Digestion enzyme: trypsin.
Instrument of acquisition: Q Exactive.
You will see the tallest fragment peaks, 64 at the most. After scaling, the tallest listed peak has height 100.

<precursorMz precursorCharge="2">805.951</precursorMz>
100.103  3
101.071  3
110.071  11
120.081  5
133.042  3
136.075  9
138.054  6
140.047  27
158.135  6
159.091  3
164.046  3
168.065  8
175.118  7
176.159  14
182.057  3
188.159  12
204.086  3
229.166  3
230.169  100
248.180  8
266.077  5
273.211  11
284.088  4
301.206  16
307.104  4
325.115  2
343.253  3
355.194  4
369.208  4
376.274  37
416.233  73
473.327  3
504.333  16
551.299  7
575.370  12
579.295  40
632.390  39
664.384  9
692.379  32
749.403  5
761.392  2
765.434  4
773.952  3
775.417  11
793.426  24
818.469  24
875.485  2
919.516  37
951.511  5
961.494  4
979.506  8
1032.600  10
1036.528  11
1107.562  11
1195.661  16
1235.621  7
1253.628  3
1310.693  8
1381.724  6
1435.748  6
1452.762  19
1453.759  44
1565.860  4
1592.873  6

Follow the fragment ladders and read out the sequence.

A neutral mass of 1609.887 Da follows from the precursor at m/z 805.951 with charge 2+.

Beginning at water plus a proton (19.018), read the y ions from the C-terminus:
y1 376.274: +357.256 = K(+229.16)
y2 504.333: +128.059 = Q
y3 575.370: +71.037 = A
y4 632.390: +57.020 = G
y5 818.469: +186.079 = W
y6 919.516: +101.047 = T
y7 1032.600: +113.084 = L/I
y8 1195.661: +163.061 = Y
y9 1310.693: +115.032 = D
Going from the last y ion to the whole peptide (MH+): 300.20 = A with the terminal +229.16

b series, read from the N-terminus, starting from a proton (1.007):
b1 301.206: +300.199 = A with the terminal +229.16
b2 416.233: +115.027 = D
b3 579.295: +163.062 = Y
b4 692.379: +113.084 = L/I
b5 793.426: +101.047 = T
b6 979.506: +186.080 = W
b7 1036.528: +57.022 = G
b8 1107.562: +71.034 = A
b9 1235.621: +128.059 = Q
From: last b ion; to: whole peptide (MH+ - H2O); difference: 357.26 = K(+229.16)

Peptide matched to the spectrum: (+229.16)-ADYITWGAQK(+229.16), computed mass 1609.887 Da. Caveat: nothing in these steps tells L from I.

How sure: 0.99
Ion assignments: cleaved tag (230.169) | b2 (416.233) | b3 (579.295) | y4 (632.390) | y6 (919.516) | y1 (376.274) | b4 (692.379) | b5 (793.426) | y5 (818.469) | y8 (1195.661) | b1 (301.206) | y2 (504.333) | y3 (575.370) | b7 (1036.528) | b5-H2O (775.417) | b8 (1107.562) | a1 (273.211) | y7 (1032.600) | a4 (664.384) | imm(Y) (136.075) | b6 (979.506) | y9 (1310.693) | a3 (551.299) | b9 (1235.621) | a6 (951.511) | b6-H2O (961.494) | a5 (765.434) | imm(W) (159.091) | imm(Q) (101.071)